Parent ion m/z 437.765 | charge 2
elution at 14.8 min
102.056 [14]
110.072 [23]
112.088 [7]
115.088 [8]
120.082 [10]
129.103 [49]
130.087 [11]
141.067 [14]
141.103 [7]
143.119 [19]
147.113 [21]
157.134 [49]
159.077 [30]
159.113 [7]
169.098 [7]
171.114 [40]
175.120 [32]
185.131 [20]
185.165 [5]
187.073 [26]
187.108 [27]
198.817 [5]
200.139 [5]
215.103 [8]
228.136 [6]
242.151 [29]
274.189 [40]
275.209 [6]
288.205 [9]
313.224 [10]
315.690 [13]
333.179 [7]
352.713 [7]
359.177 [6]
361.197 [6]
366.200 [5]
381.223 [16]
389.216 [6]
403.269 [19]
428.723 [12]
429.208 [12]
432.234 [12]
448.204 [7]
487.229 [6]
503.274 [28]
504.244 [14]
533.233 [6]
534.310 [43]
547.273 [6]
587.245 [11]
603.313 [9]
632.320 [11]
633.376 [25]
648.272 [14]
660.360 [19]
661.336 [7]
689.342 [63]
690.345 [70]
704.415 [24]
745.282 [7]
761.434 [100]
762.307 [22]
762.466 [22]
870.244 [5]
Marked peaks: 129.103 -> y1-18; 130.087 -> y1-17; 143.119 -> a2; 147.113 -> y1; 171.114 -> b2; 228.136 -> int(GAV); 242.151 -> b3; 275.209 -> y2; 352.713 -> y7^2+; 359.177 -> int(GAVM); 381.223 -> y8^2+; 403.269 -> y4; 534.310 -> y5; 633.376 -> y6; 704.415 -> y7; 761.434 -> y8
Candidates:
1. LGAVMGAKK [0.99]
Formula: C38H71N11O10S
Matched intensity: 36%
Protein: Aldehyde ferredoxin oxidoreductase (C3Y92_00790, A0A4V0YQC8)
Position in protein: 189-197
Residues the ladder does not order: G6-A7

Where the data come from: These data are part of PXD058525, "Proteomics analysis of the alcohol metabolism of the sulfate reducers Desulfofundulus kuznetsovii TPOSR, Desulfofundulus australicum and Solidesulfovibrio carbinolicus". Recorded for this sample: material: cells; genotype: wild type; treatment: electron donor: methanol; dose: 20 mM; medium: sulfate basal medium with cobalt and vitamin B12; time: mid-exponential phase. Protease: trypsin. Precursors were fragmented using HCD; instrument: Orbitrap Exploris 480.